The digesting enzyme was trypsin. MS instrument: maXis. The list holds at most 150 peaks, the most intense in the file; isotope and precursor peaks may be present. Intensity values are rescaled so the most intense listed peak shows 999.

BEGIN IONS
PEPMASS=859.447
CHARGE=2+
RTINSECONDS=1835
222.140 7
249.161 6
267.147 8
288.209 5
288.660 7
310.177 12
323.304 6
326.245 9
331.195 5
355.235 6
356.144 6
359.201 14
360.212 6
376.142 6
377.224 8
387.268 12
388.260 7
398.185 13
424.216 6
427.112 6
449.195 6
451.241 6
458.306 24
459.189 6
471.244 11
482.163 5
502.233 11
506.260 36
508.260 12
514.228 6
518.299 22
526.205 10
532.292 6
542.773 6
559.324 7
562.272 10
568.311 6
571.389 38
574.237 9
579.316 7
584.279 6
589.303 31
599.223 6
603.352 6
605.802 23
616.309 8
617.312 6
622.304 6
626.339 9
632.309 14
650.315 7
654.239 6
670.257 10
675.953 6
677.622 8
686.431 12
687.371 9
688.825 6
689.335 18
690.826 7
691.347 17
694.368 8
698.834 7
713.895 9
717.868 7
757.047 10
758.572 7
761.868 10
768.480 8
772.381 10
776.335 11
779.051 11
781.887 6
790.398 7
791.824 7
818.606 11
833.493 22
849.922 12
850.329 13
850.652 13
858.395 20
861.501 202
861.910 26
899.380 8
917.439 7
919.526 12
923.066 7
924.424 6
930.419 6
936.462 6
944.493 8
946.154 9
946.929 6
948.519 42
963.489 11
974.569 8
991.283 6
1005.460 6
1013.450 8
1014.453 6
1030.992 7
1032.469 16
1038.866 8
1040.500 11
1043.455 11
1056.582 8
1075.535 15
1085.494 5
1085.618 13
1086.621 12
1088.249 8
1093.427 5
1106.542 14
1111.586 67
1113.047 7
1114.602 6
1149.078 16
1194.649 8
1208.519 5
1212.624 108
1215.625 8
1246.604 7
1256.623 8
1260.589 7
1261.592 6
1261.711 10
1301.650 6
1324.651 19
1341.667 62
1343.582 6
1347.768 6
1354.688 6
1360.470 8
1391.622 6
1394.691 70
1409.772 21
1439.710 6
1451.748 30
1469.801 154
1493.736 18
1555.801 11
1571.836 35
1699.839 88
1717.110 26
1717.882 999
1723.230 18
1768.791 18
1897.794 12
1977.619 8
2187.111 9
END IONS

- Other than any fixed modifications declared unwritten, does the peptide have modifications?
  No, none.

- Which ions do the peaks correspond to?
  * 387.268 = y3
* 458.306 = y4
* 571.389 = y5
* 686.431 = y6
* 833.493 = y7
* 948.519 = y8
* 1111.586 = y9
* 1212.624 = y10
* 1341.667 = y11
* 377.224 = b3
* 506.260 = b4
* 1032.469 = b8
* 1260.589 = b10
* 772.381 = b13²⁺
* 1324.651 = y11-NH3
* 1451.748 = y12-H2O
* 359.201 = b3-H2O
* 589.303 = b5-H2O
* 1717.882 = precursor
* 1261.592 = b10 iso1

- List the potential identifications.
  1. FTKETYDFDIAVLR (0.99)

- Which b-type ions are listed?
  b3, b4, b8, b10 and b13.